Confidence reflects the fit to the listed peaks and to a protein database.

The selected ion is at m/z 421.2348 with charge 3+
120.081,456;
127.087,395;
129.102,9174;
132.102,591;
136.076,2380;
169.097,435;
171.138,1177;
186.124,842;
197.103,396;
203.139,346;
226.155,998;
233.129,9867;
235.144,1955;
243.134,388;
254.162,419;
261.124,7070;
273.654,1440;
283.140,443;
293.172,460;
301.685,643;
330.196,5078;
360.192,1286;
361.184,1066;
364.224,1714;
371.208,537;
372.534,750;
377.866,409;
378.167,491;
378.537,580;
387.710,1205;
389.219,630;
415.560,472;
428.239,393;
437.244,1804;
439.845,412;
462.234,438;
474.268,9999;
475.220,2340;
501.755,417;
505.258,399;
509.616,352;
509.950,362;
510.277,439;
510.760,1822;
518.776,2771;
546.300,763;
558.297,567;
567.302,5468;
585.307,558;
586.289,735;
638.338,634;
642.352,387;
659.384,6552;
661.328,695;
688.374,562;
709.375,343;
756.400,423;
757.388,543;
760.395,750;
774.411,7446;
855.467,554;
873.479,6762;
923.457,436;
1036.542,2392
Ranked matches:
1. KPYVDGKGREL 0.99
Elemental formula: C56H92N16O17
Theoretical neutral mass: 1260.6826 Da
Precursor mass error: -0.1 ppm
Cleavages seen: 8 of 10
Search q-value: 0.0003
Source protein: Spectrin alpha chain, non-erythrocytic 1 (SPTAN1, Q13813)
Position in protein: 2446-2456
Precursor neutral mass: 1260.683 Da
Residues the ladder does not order: G8-E10
Assignments:
120.081,456 (unknown);
127.087,395 (unknown);
129.102,9174 (unknown);
132.102,591 (y1);
136.076,2380 (imm(Y));
169.097,435 (unknown);
171.138,1177 (unknown);
186.124,842 (internal-GK);
197.103,396 (unknown);
203.139,346 (unknown);
226.155,998 (b2);
233.129,9867 (internal-PY-CO);
235.144,1955 (unknown);
243.134,388 (y2-H2O);
254.162,419 (unknown);
261.124,7070 (internal-PY);
273.654,1440 (unknown);
283.140,443 (unknown);
293.172,460 (y5-NH3++);
301.685,643 (y5++);
330.196,5078 (y6++);
360.192,1286 (internal-PYV);
361.184,1066 (unknown);
364.224,1714 (unknown);
371.208,537 (b3-H2O);
372.534,750 (unknown);
377.866,409 (unknown);
378.167,491 (internal-YVD);
378.537,580 (y10+++);
387.710,1205 (y7++);
389.219,630 (b3);
415.560,472 (parent-NH3+++);
428.239,393 (y8-H2O++);
437.244,1804 (y8++);
439.845,412 (unknown);
462.234,438 (unknown);
474.268,9999 (y4);
475.220,2340 (internal-PYVD);
501.755,417 (unknown);
505.258,399 (unknown);
509.616,352 (unknown);
509.950,362 (unknown);
510.277,439 (unknown);
510.760,1822 (unknown);
518.776,2771 (y9++);
546.300,763 (unknown);
558.297,567 (y10-H2O++);
567.302,5468 (y10++);
585.307,558 (b5-H2O);
586.289,735 (b5-NH3);
638.338,634 (unknown);
642.352,387 (y6-NH3);
659.384,6552 (y6);
661.328,695 (unknown);
688.374,562 (unknown);
709.375,343 (unknown);
756.400,423 (y7-H2O);
757.388,543 (y7-NH3);
760.395,750 (unknown);
774.411,7446 (y7);
855.467,554 (y8-H2O);
873.479,6762 (y8);
923.457,436 (unknown);
1036.542,2392 (y9)

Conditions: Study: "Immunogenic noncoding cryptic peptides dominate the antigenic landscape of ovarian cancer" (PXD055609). Sample species: Homo sapiens. Recorded for this sample: clinical group: metastatic ovarian cancer; extract: HLA class I immunopeptidome. The analysis was done without digesting the sample with a protease. Instrument used: Orbitrap Eclipse. Fragmentation used: HCD.